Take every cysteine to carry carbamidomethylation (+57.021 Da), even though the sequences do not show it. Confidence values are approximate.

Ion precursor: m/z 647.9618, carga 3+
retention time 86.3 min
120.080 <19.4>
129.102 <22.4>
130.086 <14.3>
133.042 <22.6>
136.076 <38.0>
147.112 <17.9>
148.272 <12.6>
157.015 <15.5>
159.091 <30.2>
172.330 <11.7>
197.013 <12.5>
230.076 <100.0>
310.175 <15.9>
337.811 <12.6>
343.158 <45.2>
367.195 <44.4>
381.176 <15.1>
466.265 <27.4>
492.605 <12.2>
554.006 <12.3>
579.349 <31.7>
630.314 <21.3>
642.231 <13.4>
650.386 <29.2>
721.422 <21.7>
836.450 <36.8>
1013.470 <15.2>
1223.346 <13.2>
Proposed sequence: DNLMADGTCQDAAIVGYK
Probability correct: 0.99
Modified residues: only the fixed ones
Calculated mass: 1940.8608 Da
Error: +1.4 ppm
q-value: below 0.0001
Protein: Profilin-1 (PFN1, P07737)
Protein positions: 9-26
Measured neutral mass: 1940.864 Da
Termini: one end was not made by the enzyme
Residues whose order the peaks leave open: D1-N2, M4-Q10
Ion assignments:
mz,ion
147.112,y1
310.175,y2
367.195,y3
466.265,y4
579.349,y5
650.386,y6
721.422,y7
836.450,y8
230.076,b2
343.158,b3
129.102,y1-H2O
130.086,y1-NH3
133.042,immonium C(cam)
136.076,immonium Y

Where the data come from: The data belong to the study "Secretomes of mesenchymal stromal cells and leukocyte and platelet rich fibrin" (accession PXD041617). Sample origin: Homo sapiens. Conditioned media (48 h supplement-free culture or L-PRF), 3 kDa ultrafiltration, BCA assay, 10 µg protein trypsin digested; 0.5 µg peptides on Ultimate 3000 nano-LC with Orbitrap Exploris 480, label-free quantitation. Experimental condition: material: L-PRF conditioned medium; extract: conditioned medium, 3 kDa ultrafiltration. Protein cleavage by trypsin. Fragmentation by HCD.